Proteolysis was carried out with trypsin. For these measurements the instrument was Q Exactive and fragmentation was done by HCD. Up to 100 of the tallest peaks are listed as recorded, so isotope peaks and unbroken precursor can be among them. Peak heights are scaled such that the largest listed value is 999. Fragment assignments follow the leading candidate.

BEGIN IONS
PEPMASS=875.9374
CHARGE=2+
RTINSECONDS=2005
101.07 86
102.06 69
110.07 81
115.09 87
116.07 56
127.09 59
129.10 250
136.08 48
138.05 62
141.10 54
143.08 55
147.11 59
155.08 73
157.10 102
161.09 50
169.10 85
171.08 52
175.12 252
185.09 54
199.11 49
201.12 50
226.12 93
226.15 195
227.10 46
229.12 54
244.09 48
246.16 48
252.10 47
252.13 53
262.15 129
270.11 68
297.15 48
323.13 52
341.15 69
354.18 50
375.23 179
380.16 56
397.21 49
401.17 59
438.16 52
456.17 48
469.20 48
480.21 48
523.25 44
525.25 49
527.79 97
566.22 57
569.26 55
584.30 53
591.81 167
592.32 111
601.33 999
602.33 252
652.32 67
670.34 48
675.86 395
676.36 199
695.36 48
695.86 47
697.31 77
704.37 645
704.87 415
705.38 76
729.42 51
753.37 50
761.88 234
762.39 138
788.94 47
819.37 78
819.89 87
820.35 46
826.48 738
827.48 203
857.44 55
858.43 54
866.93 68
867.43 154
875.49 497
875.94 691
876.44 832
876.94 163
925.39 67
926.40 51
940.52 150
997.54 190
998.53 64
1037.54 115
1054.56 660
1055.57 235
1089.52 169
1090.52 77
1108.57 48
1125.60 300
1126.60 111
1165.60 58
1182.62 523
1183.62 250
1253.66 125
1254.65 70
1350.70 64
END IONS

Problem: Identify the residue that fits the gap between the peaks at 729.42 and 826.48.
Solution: The gap comes to 97.06. The residue that fits is proline (P), residue mass 97.05.

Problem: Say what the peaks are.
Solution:
ion	m/z
y1	175.12
y2	262.15
y3	375.23
y5	601.33
y6	729.42
y7	826.48
y8	940.52
y9	997.54
y10	1054.56
y10++	527.79
y11	1125.60
y12	1182.62
y12++	591.81
y13	1253.66
y14	1350.70
y14++	675.86
y15++	704.37
y16++	761.88
b2	229.12
b4	401.17
b6	569.26
b8	697.31
y5-NH3	584.30
y10-NH3	1037.54
y11-NH3	1108.57
y12-NH3	1165.60
y16-NH3++	753.37
a2	201.12
precursor-H2O++	866.93
precursor-NH3++	867.43
precursor++	875.94
int(GP-CO)	127.09
int(PA-CO)	141.10
int(GP)	155.08
int(PA)	169.10
int(PE-CO)	199.11
int(GPA)	226.12
int(PK)	226.15
int(PE)	227.10
int(DGP)	270.11
int(PAGA)	297.15
int(DGPA)	341.15
int(PAGAG)	354.18
imm E	102.06
y12++ iso1	592.32
y5 iso1	602.33
y14++ iso1	676.36
y15++ iso1	704.87
y15++ iso2	705.38
y16++ iso1	762.39
y7 iso1	827.48
precursor++ iso1	876.44
precursor++ iso2	876.94
y10 iso1	1055.57
y11 iso1	1126.60
y12 iso1	1183.62

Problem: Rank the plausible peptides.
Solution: LDDGPAGAGGNPKPELSR (99%)

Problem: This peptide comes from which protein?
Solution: GM14292p (Dmel\CG11444, Q9W4J4), residues 133 to 150.

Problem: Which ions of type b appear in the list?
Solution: b2, b4, b6 and b8.

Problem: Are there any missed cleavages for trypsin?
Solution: None present.